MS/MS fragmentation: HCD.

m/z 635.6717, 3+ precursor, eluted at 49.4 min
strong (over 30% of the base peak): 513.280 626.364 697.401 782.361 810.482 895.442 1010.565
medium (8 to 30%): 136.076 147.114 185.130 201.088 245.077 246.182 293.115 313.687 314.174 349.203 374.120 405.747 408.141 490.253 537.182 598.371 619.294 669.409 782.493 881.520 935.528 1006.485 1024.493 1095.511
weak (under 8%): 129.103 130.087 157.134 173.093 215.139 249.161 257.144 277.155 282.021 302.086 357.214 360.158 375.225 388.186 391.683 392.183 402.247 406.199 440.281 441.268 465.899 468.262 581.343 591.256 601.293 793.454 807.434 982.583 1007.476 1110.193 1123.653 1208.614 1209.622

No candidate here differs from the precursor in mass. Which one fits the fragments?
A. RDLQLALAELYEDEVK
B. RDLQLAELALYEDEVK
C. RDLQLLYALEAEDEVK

A = RDLQLALAELYEDEVK. Compare the matched b and y ions: 23 for A, 17 for B and 9 for C.

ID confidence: 0.99
Interpreted peaks: 129.103 [y1-H2O], 130.087 [y1-NH3], 136.076 [immonium Y], 147.114 [y1], 157.134 [int. LA-CO], 173.093 [int. AE-CO], 185.130 [int. LA], 201.088 [int. AE], 245.077 [int. ED], 246.182 [y2], 249.161 [int. LY-CO], 257.144 [b4++], 277.155 [int. LY], 293.115 [int. YE], 313.687 [b5++], 314.174 [int. LAE], 349.203 [b6++], 357.214 [y3-H2O], 374.120 [int. EDE], 375.225 [y3], 388.186 [int. ELY-H2O], 391.683 [y6++], 405.747 [b7++], 406.199 [int. ELY], 408.141 [int. YED], 441.268 [b8++], 490.253 [y4], 513.280 [b4], 537.182 [int. YEDE], 598.371 [a5], 601.293 [y5-H2O], 619.294 [y5], 626.364 [b5], 669.409 [a6], 697.401 [b6], 782.361 [y6], 782.493 [a7], 793.454 [b7-NH3], 810.482 [b7], 881.520 [b8], 895.442 [y7], 1006.485 [y8-H2O], 1010.565 [b9], 1024.493 [y8], 1095.511 [y9], 1123.653 [b10], 1208.614 [y10], 1209.622 [y10 13C]